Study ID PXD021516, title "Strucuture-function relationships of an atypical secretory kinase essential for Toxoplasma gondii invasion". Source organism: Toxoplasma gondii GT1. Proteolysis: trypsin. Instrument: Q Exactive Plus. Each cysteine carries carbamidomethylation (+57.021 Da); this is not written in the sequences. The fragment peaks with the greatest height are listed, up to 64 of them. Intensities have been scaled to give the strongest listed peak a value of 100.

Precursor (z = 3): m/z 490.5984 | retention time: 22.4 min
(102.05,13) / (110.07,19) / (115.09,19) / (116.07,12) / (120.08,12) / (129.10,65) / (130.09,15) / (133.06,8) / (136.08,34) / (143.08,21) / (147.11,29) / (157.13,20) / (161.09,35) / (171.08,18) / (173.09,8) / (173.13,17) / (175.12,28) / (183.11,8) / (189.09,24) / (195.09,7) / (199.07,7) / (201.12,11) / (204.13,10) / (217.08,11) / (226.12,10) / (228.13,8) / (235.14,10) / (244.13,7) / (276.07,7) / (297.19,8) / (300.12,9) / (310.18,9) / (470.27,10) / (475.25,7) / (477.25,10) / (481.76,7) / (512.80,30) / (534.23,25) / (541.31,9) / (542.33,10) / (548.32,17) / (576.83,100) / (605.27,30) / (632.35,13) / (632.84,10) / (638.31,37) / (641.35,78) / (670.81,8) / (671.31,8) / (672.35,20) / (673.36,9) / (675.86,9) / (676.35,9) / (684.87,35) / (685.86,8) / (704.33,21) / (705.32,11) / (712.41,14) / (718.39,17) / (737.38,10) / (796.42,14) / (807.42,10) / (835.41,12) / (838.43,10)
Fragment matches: 175.12 y1 +R | 712.41 y7 | 512.80 y10^2 +GVR | 548.32 y11^2 +A | 576.83 y12^2 +G | 641.35 y13^2 +E | 684.87 y14^2 +S | 189.09 b2 +TS | 632.35 y13-H2O^2 | 632.84 y13-NH3^2 | 675.86 y14-H2O^2 | 171.08 b2-H2O | 300.12 b3-H2O | 161.09 a2 | 228.13 internal AGV | 102.05 immonium E
Best candidate: TSEGAGVRPLAGAQR, 0.99
PTMs: none; Elemental formula: C60H104N22O21; Theoretical neutral mass: 1468.7746 Da; Share of listed intensity explained: 39%; Species: Toxoplasma gondii; Residues the ladder does not order: G6-R8, P9-Q14